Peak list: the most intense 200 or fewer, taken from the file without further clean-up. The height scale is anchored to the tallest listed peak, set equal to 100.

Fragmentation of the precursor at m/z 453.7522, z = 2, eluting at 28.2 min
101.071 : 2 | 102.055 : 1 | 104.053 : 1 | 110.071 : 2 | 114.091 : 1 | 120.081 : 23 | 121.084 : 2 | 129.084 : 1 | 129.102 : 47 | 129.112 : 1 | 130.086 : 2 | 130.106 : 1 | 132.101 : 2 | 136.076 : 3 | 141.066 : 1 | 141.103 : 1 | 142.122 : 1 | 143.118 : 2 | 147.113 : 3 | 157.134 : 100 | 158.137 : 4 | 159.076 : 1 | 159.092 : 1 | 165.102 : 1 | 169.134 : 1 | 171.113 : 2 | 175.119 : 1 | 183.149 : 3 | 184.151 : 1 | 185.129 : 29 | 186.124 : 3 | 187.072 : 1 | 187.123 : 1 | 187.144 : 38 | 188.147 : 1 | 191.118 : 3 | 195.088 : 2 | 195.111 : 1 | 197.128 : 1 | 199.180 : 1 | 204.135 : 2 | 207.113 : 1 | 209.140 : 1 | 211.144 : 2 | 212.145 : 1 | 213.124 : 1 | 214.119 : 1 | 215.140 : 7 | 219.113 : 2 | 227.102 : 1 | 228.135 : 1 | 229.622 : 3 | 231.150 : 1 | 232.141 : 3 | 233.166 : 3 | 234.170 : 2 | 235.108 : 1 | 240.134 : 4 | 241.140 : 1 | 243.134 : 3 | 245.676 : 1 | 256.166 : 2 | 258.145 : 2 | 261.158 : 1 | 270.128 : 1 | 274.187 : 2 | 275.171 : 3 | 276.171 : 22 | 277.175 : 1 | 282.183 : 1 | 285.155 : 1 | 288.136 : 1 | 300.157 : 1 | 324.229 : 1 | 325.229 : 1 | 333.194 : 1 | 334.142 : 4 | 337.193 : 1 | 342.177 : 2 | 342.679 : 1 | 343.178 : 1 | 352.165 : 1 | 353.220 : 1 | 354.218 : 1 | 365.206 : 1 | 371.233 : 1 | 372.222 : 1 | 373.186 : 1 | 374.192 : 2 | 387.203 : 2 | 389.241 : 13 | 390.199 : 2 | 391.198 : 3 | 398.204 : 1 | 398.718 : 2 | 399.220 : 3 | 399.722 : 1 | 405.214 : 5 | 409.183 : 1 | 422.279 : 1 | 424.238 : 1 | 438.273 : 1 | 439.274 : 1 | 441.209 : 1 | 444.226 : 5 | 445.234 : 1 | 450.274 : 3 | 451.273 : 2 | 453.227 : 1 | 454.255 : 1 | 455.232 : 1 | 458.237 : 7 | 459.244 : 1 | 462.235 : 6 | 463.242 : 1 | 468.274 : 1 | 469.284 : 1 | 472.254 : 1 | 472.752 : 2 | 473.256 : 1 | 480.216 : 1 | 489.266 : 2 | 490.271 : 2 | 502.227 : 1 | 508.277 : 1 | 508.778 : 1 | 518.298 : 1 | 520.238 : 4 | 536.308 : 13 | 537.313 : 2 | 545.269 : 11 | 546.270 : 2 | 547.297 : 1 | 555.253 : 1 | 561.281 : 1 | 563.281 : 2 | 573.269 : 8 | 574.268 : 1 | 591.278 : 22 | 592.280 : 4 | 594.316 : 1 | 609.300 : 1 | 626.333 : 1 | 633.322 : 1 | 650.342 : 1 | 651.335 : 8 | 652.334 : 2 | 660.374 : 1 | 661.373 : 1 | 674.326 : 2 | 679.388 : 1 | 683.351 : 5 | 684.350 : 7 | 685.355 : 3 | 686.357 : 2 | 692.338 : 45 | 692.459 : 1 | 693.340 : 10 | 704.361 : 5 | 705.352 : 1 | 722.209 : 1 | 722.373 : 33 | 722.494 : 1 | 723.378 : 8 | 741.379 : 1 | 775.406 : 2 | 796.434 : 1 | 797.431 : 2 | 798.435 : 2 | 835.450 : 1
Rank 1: AIADFKEL
How sure: 0.99
Modified residues: none
Monoisotopic mass: 905.4858 Da
Precursor mass error: +4.4 ppm
Share of listed intensity explained: 41%
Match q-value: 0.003
Protein: 5,10-methylenetetrahydromethanopterin reductase (mer, Q6M159)
Species: Methanococcus maripaludis
Termini: one end was not made by the enzyme
Residues whose order the peaks leave open: K6-E7
Peak labels:
immonium E	102.055
y1-H2O	114.091
immonium F	120.081
immonium F M+1	121.084
y1	132.101
a2	157.134
a2 M+1	158.137
b2	185.129
y2-H2O	243.134
b3	256.166
internal IAD	300.157
internal ADF	334.142
y3-H2O	371.233
internal FKE-H2O	387.203
y3	389.241
internal DFK	391.198
internal FKE	405.214
internal ADFK	462.235
internal ADFK M+1	463.242
y4-H2O	518.298
internal DFKE	520.238
y4	536.308
y4 M+1	537.313
y5-H2O	633.322
y5	651.335
y5 M+1	652.334
y6-H2O	704.361
y6-NH3	705.352
y6	722.373
y6 M+1	723.378
b7	775.406
y7	835.450

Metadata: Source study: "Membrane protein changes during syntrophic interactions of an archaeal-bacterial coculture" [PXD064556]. The study's record names Nitratidesulfovibrio vulgaris str. Hildenborough and Methanococcus maripaludis S2. Experimental condition: treatment: monoculture; material: whole cells; medium: CCMA medium, anaerobic, 37 °C; time: stationary phase. Protease: trypsin. Which instrument and fragmentation? Orbitrap Exploris 480 and HCD.